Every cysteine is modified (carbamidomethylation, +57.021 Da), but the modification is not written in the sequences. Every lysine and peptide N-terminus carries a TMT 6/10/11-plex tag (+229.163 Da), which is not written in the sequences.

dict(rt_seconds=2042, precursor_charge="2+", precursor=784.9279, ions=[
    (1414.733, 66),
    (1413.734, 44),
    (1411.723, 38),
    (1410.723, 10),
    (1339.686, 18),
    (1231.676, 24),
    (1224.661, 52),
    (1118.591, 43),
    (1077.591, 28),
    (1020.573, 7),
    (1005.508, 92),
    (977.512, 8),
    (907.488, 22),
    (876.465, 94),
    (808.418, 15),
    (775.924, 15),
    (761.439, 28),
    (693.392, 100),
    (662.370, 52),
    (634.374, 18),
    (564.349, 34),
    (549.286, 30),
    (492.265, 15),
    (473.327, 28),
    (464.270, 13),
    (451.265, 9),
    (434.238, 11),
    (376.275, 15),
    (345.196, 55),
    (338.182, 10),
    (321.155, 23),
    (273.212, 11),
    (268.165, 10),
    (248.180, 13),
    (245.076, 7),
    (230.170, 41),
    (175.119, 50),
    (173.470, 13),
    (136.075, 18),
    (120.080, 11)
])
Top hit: DFGIVDEILYR, probability 99%
Mods: only the fixed ones; Elemental formula: C70[13C]4H114N15[15N]O21; Calculated mass: 1567.8449 Da; Precursor error: -2.3 ppm; Explained intensity: 78%; Bond coverage: 10 of 10; Protein: ATP-dependent Clp protease proteolytic subunit (CTHT_0068390, G0SH21); Residues: 128-138; Precursor neutral mass: 1567.841 Da; Residues whose order the peaks leave open: none
Ions assigned: 120.080 = imm F, 136.075 = imm Y, 175.119 = y1, 230.170 = tag ion, 245.076 = internal-DE, 321.155 = y2-NH3, 338.182 = y2, 345.196 = b1, 434.238 = y3-NH3, 451.265 = y3, 464.270 = a2, 492.265 = b2, 549.286 = b3, 564.349 = y4, 634.374 = a4, 662.370 = b4, 693.392 = y5, 761.439 = b5, 775.924 = parent-H2O^2+, 808.418 = y6, 876.465 = b6, 907.488 = y7, 977.512 = a7, 1005.508 = b7, 1020.573 = y8, 1077.591 = y9, 1118.591 = b8, 1224.661 = y10, 1231.676 = b9

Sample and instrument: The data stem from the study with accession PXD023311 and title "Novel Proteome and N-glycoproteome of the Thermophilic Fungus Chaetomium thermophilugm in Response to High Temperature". Organism(s): Thermochaetoides thermophila. Sample conditions: strain: CGMCC 3.17990; material: mycelium; medium: CCM medium; time: 3 days growth; temperature: 30, 50 and 55 °C mixed in one TMT set; fraction: 18. enzyme=trypsin. The measurements used Q Exactive Plus as the mass spectrometer and HCD for fragmentation.